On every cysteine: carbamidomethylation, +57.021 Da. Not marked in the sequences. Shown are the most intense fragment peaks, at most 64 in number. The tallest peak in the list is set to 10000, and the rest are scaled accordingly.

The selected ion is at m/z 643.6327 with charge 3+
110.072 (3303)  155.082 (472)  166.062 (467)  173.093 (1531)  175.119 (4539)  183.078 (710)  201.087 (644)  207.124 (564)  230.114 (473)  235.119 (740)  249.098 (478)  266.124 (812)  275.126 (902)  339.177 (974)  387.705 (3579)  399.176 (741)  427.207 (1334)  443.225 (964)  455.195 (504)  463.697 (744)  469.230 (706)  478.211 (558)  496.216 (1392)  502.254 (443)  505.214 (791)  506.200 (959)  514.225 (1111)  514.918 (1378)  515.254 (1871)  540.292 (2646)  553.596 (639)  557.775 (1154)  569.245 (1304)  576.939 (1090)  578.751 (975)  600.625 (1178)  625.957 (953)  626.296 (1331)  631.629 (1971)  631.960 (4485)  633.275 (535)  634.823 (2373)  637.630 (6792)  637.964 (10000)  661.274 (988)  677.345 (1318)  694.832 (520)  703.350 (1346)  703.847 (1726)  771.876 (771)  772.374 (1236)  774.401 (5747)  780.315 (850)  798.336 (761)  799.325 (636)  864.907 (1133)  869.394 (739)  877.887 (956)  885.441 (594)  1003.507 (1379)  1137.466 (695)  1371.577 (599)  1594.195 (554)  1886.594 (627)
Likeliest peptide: EAADHHHQTQPHLHDR (confidence 99%)
Modified residues: none | Explained intensity: 78% | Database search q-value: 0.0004 | Source protein: Biopolymer transport protein ExbB (C7S16_5175, A0AAW9CLG3) | Protein's organism: Burkholderia thailandensis | Order taken from the database: E1-A2, A3-D4, H14-D15
Identified fragments: 110.072 = imm(H), 173.093 = a2, 175.119 = y1, 183.078 = b2-H2O, 201.087 = b2, 207.124 = internal PH-CO, 230.114 = internal QT, 235.119 = internal PH, 266.124 = internal HQ, 275.126 = internal HH, 339.177 = y5^2, 387.705 = y6^2, 427.207 = y3, 443.225 = y7-NH3^2, 463.697 = b8^2, 502.254 = y8^2, 505.214 = b9-H2O^2, 506.200 = b5-H2O, 514.225 = b9^2, 540.292 = y4, 557.775 = y9-NH3^2, 569.245 = b10-H2O^2, 576.939 = y14^3, 626.296 = y10-NH3^2, 633.275 = a6, 634.823 = y10^2, 637.630 = precursor-H2O^3, 637.964 = precursor-NH3^3, 661.274 = b6, 677.345 = y5, 694.832 = y11-NH3^2, 703.350 = y11^2, 703.847 = y11^2 isotope, 771.876 = y12^2, 772.374 = y12^2 isotope, 774.401 = y6, 780.315 = b7-H2O, 798.336 = b7, 864.907 = y14^2, 869.394 = b15-NH3^2, 877.887 = b15^2, 885.441 = y7-NH3, 1003.507 = y8, 1137.466 = b10-H2O, 1371.577 = b12-H2O

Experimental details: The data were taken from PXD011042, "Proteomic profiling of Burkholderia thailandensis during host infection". Organisms in this study: Homo sapiens and Burkholderia thailandensis. Sample conditions: extract: total lysate (input); fraction: gel band 10. Enzyme used for proteolysis: trypsin. Mass spectrometer used: Q Exactive.